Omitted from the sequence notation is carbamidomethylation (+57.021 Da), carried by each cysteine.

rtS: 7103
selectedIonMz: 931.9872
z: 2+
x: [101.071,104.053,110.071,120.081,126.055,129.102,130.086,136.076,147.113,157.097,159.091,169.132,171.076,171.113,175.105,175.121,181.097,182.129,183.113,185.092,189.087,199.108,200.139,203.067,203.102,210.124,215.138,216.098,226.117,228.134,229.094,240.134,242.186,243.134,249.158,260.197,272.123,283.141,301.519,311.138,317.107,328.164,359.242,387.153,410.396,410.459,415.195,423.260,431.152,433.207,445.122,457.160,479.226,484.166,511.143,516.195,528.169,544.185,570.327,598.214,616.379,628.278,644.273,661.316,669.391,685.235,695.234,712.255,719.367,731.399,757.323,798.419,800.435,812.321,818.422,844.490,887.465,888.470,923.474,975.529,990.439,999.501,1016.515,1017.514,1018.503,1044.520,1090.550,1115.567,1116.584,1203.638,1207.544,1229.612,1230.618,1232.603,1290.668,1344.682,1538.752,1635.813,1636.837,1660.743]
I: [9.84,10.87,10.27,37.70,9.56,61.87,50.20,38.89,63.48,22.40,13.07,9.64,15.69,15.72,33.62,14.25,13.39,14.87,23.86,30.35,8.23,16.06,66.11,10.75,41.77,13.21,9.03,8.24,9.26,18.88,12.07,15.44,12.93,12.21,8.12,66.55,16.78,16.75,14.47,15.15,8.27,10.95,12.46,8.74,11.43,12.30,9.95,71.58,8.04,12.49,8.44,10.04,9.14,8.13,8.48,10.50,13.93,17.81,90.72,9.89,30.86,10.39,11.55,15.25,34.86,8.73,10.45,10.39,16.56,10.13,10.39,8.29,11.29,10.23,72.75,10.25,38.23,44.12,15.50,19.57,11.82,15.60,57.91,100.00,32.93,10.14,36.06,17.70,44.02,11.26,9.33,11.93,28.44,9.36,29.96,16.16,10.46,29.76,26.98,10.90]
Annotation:
y1+ +R	175.121
y3+ +AL	359.242
y5+ +KE	616.379
y6+ +D	731.399
y7+ +L	844.490
y8+ +M	975.529
y9+ +D	1090.550
y10+ +I	1203.638
y11+ +S	1290.668
y12++ +F	719.367
y14+ +PT	1635.813
y14++	818.422
b2+ +QV	228.134
b2-H2O+	210.124
a1+	101.071
a2+	200.139
prec-NH3++	923.474
PTFS internal	433.207
PTFSID internal	661.316
immonium M	104.053
immonium F	120.081
Rank 1: QVPTFSIDMLDKEALR
Confidence: very high, 99%
Mods: none | Molecular formula: C82H135N21O26S | Calculated monoisotopic mass: 1861.9608 Da | Precursor error: -0.5 ppm | Explained intensity: 23% | Cleavages seen: 11 of 15 | Protein match: UDP-glucose 4-epimerase (DPMN_082132, A0A9D3Y9F4) | Location: 54-69 | Observed mass: 1861.960 Da
Apparently also in the isolation window: TTSDNNNVESMVFYLK, 2+, precursor 931.43. Ions: y1+ 147.113, b2+ 203.102, y2+ 260.197, y3+ 423.260, y4+ 570.327, y5+ 669.391, y6+ 800.435, y7+ 887.465, y8+ 1016.515

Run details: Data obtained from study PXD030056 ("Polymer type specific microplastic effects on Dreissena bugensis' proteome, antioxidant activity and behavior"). Material from Dreissena rostriformis bugensis was analysed. Experimental condition: material: digestive gland. enzyme=trypsin. Acquisition was done on Q Exactive HF-X.